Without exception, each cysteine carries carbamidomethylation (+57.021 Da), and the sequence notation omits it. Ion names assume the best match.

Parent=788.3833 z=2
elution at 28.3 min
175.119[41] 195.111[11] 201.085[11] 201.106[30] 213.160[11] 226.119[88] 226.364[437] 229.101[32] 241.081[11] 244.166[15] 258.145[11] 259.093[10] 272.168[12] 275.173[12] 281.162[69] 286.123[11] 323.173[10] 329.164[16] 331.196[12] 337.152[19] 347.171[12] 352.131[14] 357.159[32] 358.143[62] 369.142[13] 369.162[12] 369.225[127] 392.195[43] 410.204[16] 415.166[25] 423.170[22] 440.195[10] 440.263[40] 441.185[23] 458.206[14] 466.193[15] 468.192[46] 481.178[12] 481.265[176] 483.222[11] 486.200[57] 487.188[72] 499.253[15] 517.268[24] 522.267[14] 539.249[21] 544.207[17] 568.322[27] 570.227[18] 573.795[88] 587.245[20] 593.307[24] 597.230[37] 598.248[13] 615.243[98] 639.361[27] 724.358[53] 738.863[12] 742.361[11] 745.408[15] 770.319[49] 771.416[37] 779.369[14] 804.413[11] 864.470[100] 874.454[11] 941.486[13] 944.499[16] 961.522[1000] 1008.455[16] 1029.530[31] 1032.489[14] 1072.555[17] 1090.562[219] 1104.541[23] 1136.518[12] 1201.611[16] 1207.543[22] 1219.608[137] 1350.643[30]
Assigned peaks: 175.119 (y1 +R); 369.225 (y3 +PP); 440.263 (y4 +A); 568.322 (y5 +Q); 639.361 (y6 +A); 864.470 (y8 +PQ); 961.522 (y9 +P); 481.265 (y9++); 1090.562 (y10 +E); 1219.608 (y11 +E); 1350.643 (y12 +M); 724.358 (y13++ +P); 226.119 (b3 +AGP); 357.159 (b4 +M); 486.200 (b5 +E); 615.243 (b6 +E); 1008.455 (b10); 1136.518 (b11 +Q); 1207.543 (b12 +A); 944.499 (y9-NH3); 1072.555 (y10-H2O); 1201.611 (y11-H2O); 468.192 (b5-H2O); 597.230 (b6-H2O); 329.164 (a4); 458.206 (a5); 195.111 (internal PP); 201.106 (internal PM-CO); 229.101 (internal PM); 241.081 (internal EE-H2O); 259.093 (internal EE); 286.123 (internal GPM); 323.173 (internal PPQ); 358.143 (internal PME); 415.166 (internal GPME); 487.188 (internal PMEE); 522.267 (internal PPQAQ); 593.307 (internal PPQAQA)
Suggested sequence: AGPMEEPPQAQAPPR
Confidence: firm
Chemical formula: C67H106N20O22S | Calculated mass: 1574.7511 Da | Mass error: +0.6 ppm | Intensity explained: 69% | Bond coverage: 11 of 14 | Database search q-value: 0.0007 | Taxon: Homo sapiens | Peptide ends: one end was not made by the enzyme | Residues whose order the peaks leave open: A1-G2, P8-Q9

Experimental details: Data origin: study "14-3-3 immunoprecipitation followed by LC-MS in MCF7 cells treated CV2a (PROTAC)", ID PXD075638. Source organism: Homo sapiens. The study tests whether a molecular glue-based PROTAC (CV2a), linking a 14-3-3/ERα stabilizer to a VHL ligand, stabilizes the 14-3-3/ERα complex in cells. MCF7 cells were treated with vehicle (DMSO) or 10 µM CV2a for 6 or 24 h, and endogenous 14-3-3 was immunoprecipitated and its interactors were profiled by label-free LC-MS/MS. Conditions of this sample: strain: MCF7; material: cells; extract: pan-14-3-3 immunoprecipitation. Proteins were cut into peptides with trypsin. Fragmentation: HCD; instrument: Orbitrap Exploris 480.